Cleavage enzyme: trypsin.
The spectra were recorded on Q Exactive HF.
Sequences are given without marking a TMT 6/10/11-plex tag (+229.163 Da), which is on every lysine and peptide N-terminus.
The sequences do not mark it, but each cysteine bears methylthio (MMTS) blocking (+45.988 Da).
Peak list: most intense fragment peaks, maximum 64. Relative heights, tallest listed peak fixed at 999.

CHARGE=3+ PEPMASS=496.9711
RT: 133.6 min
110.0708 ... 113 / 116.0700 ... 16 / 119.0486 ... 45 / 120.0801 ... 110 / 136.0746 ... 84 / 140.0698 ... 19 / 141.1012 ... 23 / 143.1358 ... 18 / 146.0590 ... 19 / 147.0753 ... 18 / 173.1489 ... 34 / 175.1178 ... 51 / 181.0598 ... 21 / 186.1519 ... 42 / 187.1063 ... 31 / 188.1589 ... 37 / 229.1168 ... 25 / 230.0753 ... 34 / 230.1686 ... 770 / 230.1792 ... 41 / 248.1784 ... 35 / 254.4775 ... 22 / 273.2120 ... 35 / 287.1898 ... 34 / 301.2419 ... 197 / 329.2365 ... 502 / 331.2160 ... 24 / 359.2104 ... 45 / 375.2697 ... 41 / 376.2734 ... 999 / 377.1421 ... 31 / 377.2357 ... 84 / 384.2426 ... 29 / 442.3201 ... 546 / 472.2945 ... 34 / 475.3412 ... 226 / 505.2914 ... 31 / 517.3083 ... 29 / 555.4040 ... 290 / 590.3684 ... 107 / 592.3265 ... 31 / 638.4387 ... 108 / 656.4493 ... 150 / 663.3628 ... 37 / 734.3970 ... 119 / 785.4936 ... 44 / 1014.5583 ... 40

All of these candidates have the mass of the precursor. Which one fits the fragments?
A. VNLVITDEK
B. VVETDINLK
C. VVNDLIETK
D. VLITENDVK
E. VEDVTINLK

D, VLITENDVK. Matches among the b and y ions: 2 for A, 2 for B, 2 for C, 9 for D and 2 for E.

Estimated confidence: 0.99
Fragment ions: y1+ = 376.2734, y2+ = 475.3412, y3+ = 590.3684, b1+ = 329.2365, b2+ = 442.3201, b3+ = 555.4040, b4+ = 656.4493, b5+ = 785.4936, b7+ = 1014.5583, b4-H2O+ = 638.4387, a1+ = 301.2419, int(ND) = 230.0753, intact tag = 230.1686